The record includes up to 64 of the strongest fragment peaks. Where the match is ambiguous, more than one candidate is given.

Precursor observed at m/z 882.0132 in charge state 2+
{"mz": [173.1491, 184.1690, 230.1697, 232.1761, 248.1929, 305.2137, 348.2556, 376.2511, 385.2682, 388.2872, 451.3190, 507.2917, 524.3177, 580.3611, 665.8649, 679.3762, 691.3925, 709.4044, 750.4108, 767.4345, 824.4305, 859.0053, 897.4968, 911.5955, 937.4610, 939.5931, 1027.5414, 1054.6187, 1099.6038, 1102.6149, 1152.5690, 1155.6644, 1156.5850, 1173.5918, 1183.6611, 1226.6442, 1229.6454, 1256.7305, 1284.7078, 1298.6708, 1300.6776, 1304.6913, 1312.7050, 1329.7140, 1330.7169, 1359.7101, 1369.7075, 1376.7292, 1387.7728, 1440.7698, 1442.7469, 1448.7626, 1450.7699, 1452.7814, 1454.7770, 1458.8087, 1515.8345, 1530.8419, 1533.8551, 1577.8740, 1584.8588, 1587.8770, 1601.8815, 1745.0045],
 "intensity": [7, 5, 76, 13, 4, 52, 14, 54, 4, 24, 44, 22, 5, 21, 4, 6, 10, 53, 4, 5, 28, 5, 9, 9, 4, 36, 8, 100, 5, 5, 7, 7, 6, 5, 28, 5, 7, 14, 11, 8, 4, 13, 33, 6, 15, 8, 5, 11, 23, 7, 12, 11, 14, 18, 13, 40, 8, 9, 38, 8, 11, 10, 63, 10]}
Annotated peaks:
| m/z | ion |
|---|---|
| 451.3190 | y1 +K[TMTpro] |
| 580.3611 | y2 +E |
| 709.4044 | y3 +E |
| 824.4305 | y4 +D |
| 1256.7305 | y5 +K[TMTpro] |
| 1387.7728 | y6 +M |
| 376.2511 | b1 +[TMTpro]-A |
| 507.2917 | b2 +M |
| 939.5931 | b3 +K[TMTpro] |
| 1054.6187 | b4 +D |
| 1183.6611 | b5 +E |
| 1312.7050 | b6 +E |
| 691.3925 | y3-H2O |
| 348.2556 | a1 |
| 911.5955 | a3 |
| 1155.6644 | a5 |
| 1284.7078 | a6 |
| 679.3762 | int. MK[TMTpro]D |
| 305.2137 | cleaved tag |
Best candidate: [TMTpro]-AMK[TMTpro]DEEK[TMTpro]
Probability: 0.99
Next best: none in contention
PTMs: a TMTpro tag on the N-terminus, a TMTpro tag on K3 and a TMTpro tag on K7 | Formula: C58[13C]21H134N12[15N]6O23S | Calculated monoisotopic mass: 1762.0117 Da | Bond coverage: 6 of 6 | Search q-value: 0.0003

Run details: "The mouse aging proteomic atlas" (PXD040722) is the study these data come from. The sample originates from Mus musculus. Conditions of this sample: strain: C57BL/6J; genotype: wild type; mixed in run: ages 6, 15, 24 and 30 months. The proteins were cleaved with trypsin. Source instrument: Orbitrap Fusion Lumos.